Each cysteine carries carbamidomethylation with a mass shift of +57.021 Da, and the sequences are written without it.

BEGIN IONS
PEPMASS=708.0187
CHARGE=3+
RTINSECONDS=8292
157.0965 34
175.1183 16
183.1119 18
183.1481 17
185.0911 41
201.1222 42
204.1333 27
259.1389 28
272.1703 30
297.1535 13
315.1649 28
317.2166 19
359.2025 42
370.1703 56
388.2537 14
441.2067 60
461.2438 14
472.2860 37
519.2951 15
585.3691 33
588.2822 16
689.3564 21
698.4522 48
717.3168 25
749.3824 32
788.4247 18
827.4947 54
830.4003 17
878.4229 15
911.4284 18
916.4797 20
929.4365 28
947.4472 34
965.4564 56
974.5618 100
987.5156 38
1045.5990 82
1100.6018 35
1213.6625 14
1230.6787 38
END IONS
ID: EVGSLKDMSPLSETEMALGK, 90%
Modified residues: none
Chemical formula: C89H152N22O33S2
Precursor mass error: +0.4 ppm
Bonds covered: 8 of 19
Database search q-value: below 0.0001
Measured neutral mass: 2121.034 Da
Stretches of unproven order: E1-S9, P10-L11, T14-E15, G19-K20
Marked peaks: a2 201.1222, y2 204.1333, y3 317.2166, y4 388.2537, y5 519.2951, y7 749.3824, y8 878.4229, b9-H2O 929.4365, b9 947.4472, y9 965.4564
Another precursor seems to contribute: NSILAQVLDQSAR/2 at m/z 707.89, with y1 175.1183, b3 315.1649, y4 461.2438, y6 689.3564, y7 788.4247, y8 916.4797, y9 987.5156, y10 1100.6018

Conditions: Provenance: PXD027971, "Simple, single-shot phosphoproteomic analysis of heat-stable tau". The study covers Macaca mulatta and Rattus norvegicus. Sample conditions: material: dorsolateral prefrontal cortex; time: 28.6 years of age; age group: aged; extract: heat-stable fraction, total lysate (unenriched). The protease here was trypsin. The peptides were measured on Q Exactive.